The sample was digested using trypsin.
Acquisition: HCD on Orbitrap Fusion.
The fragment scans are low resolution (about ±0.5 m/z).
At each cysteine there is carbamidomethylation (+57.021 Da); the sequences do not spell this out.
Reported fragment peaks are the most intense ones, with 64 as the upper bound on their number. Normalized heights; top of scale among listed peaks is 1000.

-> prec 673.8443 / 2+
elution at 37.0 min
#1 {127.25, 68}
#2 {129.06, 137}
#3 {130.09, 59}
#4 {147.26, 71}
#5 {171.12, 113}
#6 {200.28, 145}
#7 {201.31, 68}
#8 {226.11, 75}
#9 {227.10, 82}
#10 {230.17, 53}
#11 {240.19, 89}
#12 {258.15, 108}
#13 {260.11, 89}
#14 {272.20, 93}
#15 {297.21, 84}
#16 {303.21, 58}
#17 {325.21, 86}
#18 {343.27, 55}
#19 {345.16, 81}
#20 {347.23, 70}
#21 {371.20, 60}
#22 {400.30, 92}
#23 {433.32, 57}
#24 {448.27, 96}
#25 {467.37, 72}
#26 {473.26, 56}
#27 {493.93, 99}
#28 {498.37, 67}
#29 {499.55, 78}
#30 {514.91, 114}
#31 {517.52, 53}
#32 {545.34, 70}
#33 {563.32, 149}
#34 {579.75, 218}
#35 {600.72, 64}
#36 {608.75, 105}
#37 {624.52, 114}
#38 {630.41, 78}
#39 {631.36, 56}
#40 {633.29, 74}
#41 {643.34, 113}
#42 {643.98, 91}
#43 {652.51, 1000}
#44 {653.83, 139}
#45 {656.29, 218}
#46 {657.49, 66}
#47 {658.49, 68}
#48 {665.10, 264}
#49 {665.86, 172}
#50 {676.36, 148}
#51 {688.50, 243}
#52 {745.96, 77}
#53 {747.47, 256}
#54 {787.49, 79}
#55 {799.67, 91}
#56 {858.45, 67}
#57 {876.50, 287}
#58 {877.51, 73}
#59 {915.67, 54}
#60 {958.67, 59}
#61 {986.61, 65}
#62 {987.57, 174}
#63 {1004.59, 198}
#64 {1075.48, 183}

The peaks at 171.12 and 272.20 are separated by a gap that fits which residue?
Measured gap 101.08 versus residue mass 101.05: a match to threonine (T).

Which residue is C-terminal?
Lysine (K).

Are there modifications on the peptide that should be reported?
No modifications to list.

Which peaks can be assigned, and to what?
y_1 +K 147.26; y_3 +AE 347.23; y_4 +T 448.27; y_5 +D 563.32; y_6 +I 676.36; y_7 +A 747.47; y_8 +E 876.50; y_9 +Q 1004.59; y_10 +A 1075.48; b_2 +IG 171.12; b_3 +T 272.20; b_4 +A 343.27; y_1-H2O 129.06; y_2-H2O 258.15; y_5-H2O 545.34; y_6-H2O 658.49; y_8-H2O 858.45; y_9-H2O 986.61; y_9-NH3 987.57; y_9-H2O++ 493.93; b_4-H2O 325.21; a_7 643.34; precursor-H2O++ 665.10; y_8 isotope 877.51

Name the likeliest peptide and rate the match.
IGTAQEAIDTAEK
Confidence in the match: 99%

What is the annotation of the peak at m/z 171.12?
Ion: b_2. m/z: 171.12. Corresponds to the first 2 residues (IG), charge 1+.

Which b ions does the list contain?
b2, b3 and b4.

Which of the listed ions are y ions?
y1, y3, y4, y5, y6, y7, y8, y9 and y10.